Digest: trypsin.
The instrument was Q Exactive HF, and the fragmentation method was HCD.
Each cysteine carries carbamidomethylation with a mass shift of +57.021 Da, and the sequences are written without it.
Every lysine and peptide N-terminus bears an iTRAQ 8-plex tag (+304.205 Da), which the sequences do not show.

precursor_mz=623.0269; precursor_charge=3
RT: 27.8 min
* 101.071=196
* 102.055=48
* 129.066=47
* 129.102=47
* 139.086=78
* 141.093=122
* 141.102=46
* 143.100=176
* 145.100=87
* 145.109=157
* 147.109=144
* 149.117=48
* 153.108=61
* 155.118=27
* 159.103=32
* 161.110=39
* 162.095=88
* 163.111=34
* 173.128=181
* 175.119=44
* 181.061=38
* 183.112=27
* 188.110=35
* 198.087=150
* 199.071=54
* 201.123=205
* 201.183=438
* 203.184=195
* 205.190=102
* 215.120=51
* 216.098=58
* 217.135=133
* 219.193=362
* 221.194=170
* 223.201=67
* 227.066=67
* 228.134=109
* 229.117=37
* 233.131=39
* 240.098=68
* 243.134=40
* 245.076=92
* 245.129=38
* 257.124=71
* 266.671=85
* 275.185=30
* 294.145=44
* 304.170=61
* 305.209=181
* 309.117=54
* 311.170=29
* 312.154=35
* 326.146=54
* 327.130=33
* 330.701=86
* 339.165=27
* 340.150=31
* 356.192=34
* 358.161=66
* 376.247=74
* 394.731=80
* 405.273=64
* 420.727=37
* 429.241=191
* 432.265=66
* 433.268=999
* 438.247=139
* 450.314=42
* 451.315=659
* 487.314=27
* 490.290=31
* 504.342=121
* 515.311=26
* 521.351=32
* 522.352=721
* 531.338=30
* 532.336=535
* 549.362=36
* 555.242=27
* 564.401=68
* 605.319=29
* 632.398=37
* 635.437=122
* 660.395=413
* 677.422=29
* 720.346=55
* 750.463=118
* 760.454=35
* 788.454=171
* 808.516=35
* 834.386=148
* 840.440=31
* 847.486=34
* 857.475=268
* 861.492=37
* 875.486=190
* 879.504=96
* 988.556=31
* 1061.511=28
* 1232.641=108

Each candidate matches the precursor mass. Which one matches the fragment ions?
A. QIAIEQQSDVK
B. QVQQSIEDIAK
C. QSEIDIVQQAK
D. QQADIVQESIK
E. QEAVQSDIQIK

Choice B (QVQQSIEDIAK).

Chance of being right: 99%
Peaks accounted for: 101.071 immonium Q; 102.055 immonium E; 173.128 internal SI-28; 183.112 internal SI-18; 198.087 internal QS-18; 201.123 internal SI; 216.098 internal QS; 227.066 internal ED-18; 228.134 internal VQ; 229.117 internal DI; 243.134 internal IE; 245.076 internal ED; 257.124 internal QQ; 305.209 cleaved tag; 340.150 internal IED-18; 356.192 internal VQQ; 358.161 internal IED; 405.273 a1; 433.268 b1; 451.315 y1; 504.342 a2; 515.311 b2-17; 522.352 y2; 532.336 b2; 632.398 a3; 635.437 y3; 660.395 b3; 750.463 y4; 760.454 a4; 788.454 b4; 847.486 a5; 857.475 b5-18; 861.492 y5-18; 875.486 b5; 879.504 y5; 1232.641 b8